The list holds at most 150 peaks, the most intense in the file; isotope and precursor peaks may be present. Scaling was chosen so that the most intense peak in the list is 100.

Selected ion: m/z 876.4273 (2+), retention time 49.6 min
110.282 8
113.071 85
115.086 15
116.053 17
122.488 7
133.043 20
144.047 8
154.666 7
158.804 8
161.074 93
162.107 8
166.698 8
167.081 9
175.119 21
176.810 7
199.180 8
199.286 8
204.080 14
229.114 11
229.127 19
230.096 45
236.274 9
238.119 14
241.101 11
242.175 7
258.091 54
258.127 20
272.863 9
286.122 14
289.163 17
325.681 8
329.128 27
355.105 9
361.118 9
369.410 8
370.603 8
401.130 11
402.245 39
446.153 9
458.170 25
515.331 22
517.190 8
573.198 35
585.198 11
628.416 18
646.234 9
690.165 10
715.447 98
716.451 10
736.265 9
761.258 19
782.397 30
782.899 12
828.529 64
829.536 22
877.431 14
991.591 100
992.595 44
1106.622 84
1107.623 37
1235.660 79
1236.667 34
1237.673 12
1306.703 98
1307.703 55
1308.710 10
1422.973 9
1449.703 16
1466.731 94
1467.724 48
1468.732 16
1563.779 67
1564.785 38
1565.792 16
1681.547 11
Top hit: M(+57.02)PC(+57.02)AEDYLSLILNR
Confidence in the match: 0.45
Other possibilities: (+57.02)-MPC(+57.02)AEDYLSLILNR, probability 0.45
Measured neutral mass: 1750.840 Da
Peak annotations for the leading candidate:
- y1, 175.119
- y2, 289.163
- y3, 402.245
- y4, 515.331
- y5, 628.416
- y6, 715.447
- y7, 828.529
- y8, 991.591
- y9, 1106.622
- y10, 1235.660
- y11, 1306.703
- y12, 1466.731
- y13, 1563.779
- y13 2+, 782.397
- b2, 286.122
- b3, 446.153
- b4, 517.190
- b5, 646.234
- b6, 761.258
- y12-NH3, 1449.703
- a1, 161.074
- a2, 258.127
- PC(+57.02)-CO internal, 230.096
- PC(+57.02) internal, 258.091
- PC(+57.02)A internal, 329.128
- C(+57.02)AE internal, 361.118
- PC(+57.02)AE internal, 458.170
- PC(+57.02)AED internal, 573.198
- PC(+57.02)AEDY internal, 736.265
- imm. C(cam), 133.043
- y6 13C, 716.451
- y13 2+ 13C, 782.899
- y7 13C, 829.536
- y8 13C, 992.595
- y9 13C, 1107.623
- y10 13C, 1236.667
- y10 13C2, 1237.673
- y11 13C, 1307.703
- y11 13C2, 1308.710
- y12 13C, 1467.724
- y12 13C2, 1468.732
- y13 13C, 1564.785
- y13 13C2, 1565.792

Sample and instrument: Digest: trypsin. Spectra from Q Exactive.